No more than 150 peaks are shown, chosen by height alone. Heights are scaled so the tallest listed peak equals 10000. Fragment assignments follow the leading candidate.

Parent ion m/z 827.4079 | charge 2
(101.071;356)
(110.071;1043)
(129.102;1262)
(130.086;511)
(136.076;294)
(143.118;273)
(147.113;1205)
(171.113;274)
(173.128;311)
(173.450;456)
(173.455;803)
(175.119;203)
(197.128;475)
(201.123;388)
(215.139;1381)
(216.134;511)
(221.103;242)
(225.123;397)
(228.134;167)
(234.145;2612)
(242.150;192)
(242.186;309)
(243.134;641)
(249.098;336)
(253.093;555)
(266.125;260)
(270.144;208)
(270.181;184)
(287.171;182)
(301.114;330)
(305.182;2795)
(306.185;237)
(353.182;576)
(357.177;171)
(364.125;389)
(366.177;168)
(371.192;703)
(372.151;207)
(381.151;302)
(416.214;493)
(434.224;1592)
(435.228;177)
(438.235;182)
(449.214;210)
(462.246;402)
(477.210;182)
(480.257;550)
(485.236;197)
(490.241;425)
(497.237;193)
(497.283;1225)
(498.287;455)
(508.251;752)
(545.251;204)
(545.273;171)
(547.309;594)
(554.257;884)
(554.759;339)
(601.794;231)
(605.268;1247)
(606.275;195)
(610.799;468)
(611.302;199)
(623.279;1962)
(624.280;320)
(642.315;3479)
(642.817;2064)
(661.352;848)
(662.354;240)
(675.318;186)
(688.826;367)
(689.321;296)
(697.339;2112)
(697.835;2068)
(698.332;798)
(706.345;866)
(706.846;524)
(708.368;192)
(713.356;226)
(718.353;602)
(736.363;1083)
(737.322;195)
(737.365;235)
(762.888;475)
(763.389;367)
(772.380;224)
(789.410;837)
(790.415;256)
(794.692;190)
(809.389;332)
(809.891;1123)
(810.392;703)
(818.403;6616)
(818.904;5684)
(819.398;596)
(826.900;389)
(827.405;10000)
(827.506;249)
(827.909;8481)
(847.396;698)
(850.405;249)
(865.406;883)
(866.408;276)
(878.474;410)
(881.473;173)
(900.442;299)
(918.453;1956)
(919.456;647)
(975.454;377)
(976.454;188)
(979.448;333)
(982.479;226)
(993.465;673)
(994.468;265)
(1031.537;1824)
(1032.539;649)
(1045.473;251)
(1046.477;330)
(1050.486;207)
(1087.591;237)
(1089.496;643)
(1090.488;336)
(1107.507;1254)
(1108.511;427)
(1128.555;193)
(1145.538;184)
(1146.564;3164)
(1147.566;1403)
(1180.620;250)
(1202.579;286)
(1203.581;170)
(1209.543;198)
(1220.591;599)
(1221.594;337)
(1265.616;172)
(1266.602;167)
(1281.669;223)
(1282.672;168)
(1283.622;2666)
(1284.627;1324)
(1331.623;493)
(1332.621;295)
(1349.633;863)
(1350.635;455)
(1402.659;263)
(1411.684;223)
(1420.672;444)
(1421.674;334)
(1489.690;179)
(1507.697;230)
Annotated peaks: 101.071 Q immonium, 110.071 H immonium, 129.102 y1-H2O, 130.086 y1-NH3, 147.113 y1, 215.139 a2, 216.134 y2-H2O, 225.123 b2-H2O, 228.134 internal NL, 234.145 y2, 242.150 internal IQ, 243.134 b2, 253.093 internal HD, 266.125 internal QH, 287.171 y3-H2O, 305.182 y3, 306.185 y3 iso1, 353.182 b3-H2O, 357.177 internal NLE, 366.177 internal HDI, 371.192 b3, 381.151 internal QHD, 416.214 y4-H2O, 434.224 y4, 435.228 y4 iso1, 480.257 a4, 485.236 internal IEQN, 490.241 b4-H2O, 497.237 b8²⁺, 508.251 b4, 545.251 b9-H2O²⁺, 547.309 y5, 554.257 b9²⁺, 554.759 b9²⁺ iso1, 601.794 b10-H2O²⁺, 605.268 b5-H2O, 606.275 b5-H2O iso1, 610.799 b10²⁺, 611.302 b10²⁺ iso1, 623.279 b5, 624.280 b5 iso1, 642.315 y11²⁺, 642.817 y11²⁺ iso1, 661.352 y6, 662.354 y6 iso1, 675.318 b11²⁺, 697.339 y12-H2O²⁺, 697.835 y12-H2O²⁺ iso1, 698.332 y12-H2O²⁺ iso2, 706.345 y12²⁺, 706.846 y12²⁺ iso1, 708.368 a6, 718.353 b6-H2O, 736.363 b6, 737.365 b6 iso1, 762.888 y13²⁺, 763.389 y13²⁺ iso1, 772.380 y7-NH3, 789.410 y7, 790.415 y7 iso1, 818.403 precursor-H2O²⁺, 818.904 precursor-H2O²⁺ iso1, 827.405 precursor²⁺, 827.909 precursor²⁺ iso1, 847.396 b7-H2O, 865.406 b7, 866.408 b7 iso1, 900.442 y8-H2O, 918.453 y8, 919.456 y8 iso1, 975.454 b8-H2O, 976.454 b8-H2O iso1, 993.465 b8, 994.468 b8 iso1, 1031.537 y9, 1032.539 y9 iso1, 1089.496 b9-H2O, 1107.507 b9, 1108.511 b9 iso1, 1128.555 y10-H2O, 1146.564 y10, 1147.566 y10 iso1, 1202.579 b10-H2O, 1203.581 b10-H2O iso1, 1220.591 b10, 1221.594 b10 iso1, 1265.616 y11-H2O, 1266.602 y11-NH3, 1283.622 y11, 1284.627 y11 iso1, 1331.623 b11-H2O, 1332.621 b11-H2O iso1, 1349.633 b11, 1350.635 b11 iso1, 1402.659 b12-H2O, 1411.684 y12, 1420.672 b12, 1421.674 b12 iso1, 1489.690 b13-H2O, 1507.697 b13
Likeliest peptide: EIQHDIEQNLEASK (near certain, 99%)
Mods: none
Molecular formula: C69H112N20O27
Share of listed intensity explained: 86%
Bonds covered: 13 of 13
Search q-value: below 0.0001
Protein's organism: Sulfurospirillum multivorans
Neutral mass: 1652.801 Da
Order not shown by the fragments: none
Likely also present: DANATADISYKLENK, 2+, precursor 826.91. Ions: 301.114 b3, 372.151 b4, 881.473 y7, 1180.620 y10, 1281.669 y11

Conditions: Species in the dataset: Sulfurospirillum multivorans and Sulfurospirillum cavolei NBRC 109482. Sample details: material: cells; extract: crude extract, short SDS gel cleanup. Proteins were digested with trypsin. Instrument = Orbitrap Fusion; fragmentation = HCD.